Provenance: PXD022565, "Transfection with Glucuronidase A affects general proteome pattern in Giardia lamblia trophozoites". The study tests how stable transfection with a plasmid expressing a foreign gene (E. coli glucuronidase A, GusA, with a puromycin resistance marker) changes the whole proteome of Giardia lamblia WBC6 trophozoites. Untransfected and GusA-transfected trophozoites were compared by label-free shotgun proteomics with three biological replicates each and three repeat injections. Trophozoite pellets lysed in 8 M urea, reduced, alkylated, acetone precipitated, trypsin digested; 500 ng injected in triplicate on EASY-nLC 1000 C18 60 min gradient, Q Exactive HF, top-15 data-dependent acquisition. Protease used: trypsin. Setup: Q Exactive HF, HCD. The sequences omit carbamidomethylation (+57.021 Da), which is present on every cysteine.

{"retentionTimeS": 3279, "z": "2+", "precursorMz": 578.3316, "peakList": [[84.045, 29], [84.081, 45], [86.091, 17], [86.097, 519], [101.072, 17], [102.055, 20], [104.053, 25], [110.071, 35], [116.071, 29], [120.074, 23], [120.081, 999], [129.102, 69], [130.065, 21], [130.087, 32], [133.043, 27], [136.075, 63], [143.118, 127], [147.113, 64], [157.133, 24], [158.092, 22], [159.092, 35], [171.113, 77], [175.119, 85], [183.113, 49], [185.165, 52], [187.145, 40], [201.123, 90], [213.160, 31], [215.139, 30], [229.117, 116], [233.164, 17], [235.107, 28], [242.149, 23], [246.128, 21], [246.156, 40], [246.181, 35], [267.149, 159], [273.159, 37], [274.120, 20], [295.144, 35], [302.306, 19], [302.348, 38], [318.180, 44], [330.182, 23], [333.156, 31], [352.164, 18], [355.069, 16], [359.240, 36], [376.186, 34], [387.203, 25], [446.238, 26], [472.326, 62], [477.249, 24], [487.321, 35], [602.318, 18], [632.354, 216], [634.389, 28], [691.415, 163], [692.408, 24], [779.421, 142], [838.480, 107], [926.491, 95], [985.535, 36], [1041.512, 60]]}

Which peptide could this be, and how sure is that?
GLFFGFGAIVK, probability 0.99

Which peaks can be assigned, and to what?
147.11  y1
246.18  y2
487.32  y5
634.39  y6
691.42  y7
838.48  y8
171.11  b2
318.18  b3
129.10  y1-H2O
130.09  y1-NH3
143.12  a2
185.17  internal-IV-CO
213.16  internal-IV
242.15  internal-GAI
267.15  internal-FF-CO
295.14  internal-FF
333.16  internal-GFGA
352.16  internal-FFG
84.08  imm(K-NH3)
86.10  imm(L/I)
120.08  imm(F)

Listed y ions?
y1, y2, y5, y6, y7 and y8.

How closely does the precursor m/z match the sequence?
The calculated m/z is 578.3317, so the error is -0.1 ppm.

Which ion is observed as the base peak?
At m/z 120.081: imm(F), corresponding to the immonium ion of phenylalanine.

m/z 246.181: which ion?
The peak at m/z 246.181 is the ion y2, which here means the last 2 residues (VK), charge 1+.